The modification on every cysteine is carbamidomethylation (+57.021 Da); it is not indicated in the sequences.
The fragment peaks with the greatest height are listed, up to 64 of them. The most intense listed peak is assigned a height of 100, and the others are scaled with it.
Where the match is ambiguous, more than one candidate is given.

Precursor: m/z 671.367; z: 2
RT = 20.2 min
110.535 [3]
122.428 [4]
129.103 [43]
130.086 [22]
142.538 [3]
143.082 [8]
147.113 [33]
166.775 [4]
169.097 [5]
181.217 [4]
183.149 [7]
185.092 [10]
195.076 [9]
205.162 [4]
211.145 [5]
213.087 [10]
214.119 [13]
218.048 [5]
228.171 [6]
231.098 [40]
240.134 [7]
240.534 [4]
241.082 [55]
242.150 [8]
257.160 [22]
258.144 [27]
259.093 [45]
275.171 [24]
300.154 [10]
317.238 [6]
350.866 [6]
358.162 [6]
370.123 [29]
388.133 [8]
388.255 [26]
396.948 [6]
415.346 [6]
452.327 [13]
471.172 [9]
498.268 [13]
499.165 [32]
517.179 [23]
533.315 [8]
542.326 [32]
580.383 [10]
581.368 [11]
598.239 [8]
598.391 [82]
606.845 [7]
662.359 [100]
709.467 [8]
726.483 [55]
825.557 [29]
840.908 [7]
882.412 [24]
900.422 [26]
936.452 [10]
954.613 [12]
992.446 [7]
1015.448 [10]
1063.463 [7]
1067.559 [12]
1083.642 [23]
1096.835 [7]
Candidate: EEEEVKPILQK
Estimated confidence: 99%
Molecular formula: C59H100N14O21 | Theoretical neutral mass: 1340.7187 Da | Precursor neutral mass: 1340.719 Da | Order taken from the database: P7-I8
Marked peaks:
110.535 [3] (?)
122.428 [4] (?)
129.103 [43] (y1-H2O)
130.086 [22] (y1-NH3)
142.538 [3] (?)
143.082 [8] (?)
147.113 [33] (y1)
166.775 [4] (?)
169.097 [5] (?)
181.217 [4] (?)
183.149 [7] (internal-PI-CO)
185.092 [10] (?)
195.076 [9] (?)
205.162 [4] (?)
211.145 [5] (internal-PI)
213.087 [10] (?)
214.119 [13] (?)
218.048 [5] (?)
228.171 [6] (internal-VK)
231.098 [40] (a2)
240.134 [7] (?)
240.534 [4] (?)
241.082 [55] (b2-H2O)
242.150 [8] (internal-LQ)
257.160 [22] (y2-H2O)
258.144 [27] (y2-NH3)
259.093 [45] (b2)
275.171 [24] (y2)
300.154 [10] (?)
317.238 [6] (?)
350.866 [6] (?)
358.162 [6] (internal-EEV)
370.123 [29] (b3-H2O)
388.133 [8] (b3)
388.255 [26] (y3)
396.948 [6] (?)
415.346 [6] (?)
452.327 [13] (internal-KPIL)
471.172 [9] (?)
498.268 [13] (?)
499.165 [32] (b4-H2O)
517.179 [23] (b4)
533.315 [8] (y9-H2O++)
542.326 [32] (y9++)
580.383 [10] (?)
581.368 [11] (y5-NH3)
598.239 [8] (b5-H2O)
598.391 [82] (y5)
606.845 [7] (y10++)
662.359 [100] (p-H2O++)
709.467 [8] (y6-NH3)
726.483 [55] (y6)
825.557 [29] (y7)
840.908 [7] (?)
882.412 [24] (?)
900.422 [26] (?)
936.452 [10] (?)
954.613 [12] (?)
992.446 [7] (?)
1015.448 [10] (?)
1063.463 [7] (?)
1067.559 [12] (b9)
1083.642 [23] (y9)
1096.835 [7] (?)

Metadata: Sampled organism(s): Homo sapiens. The spectra were recorded with HCD fragmentation.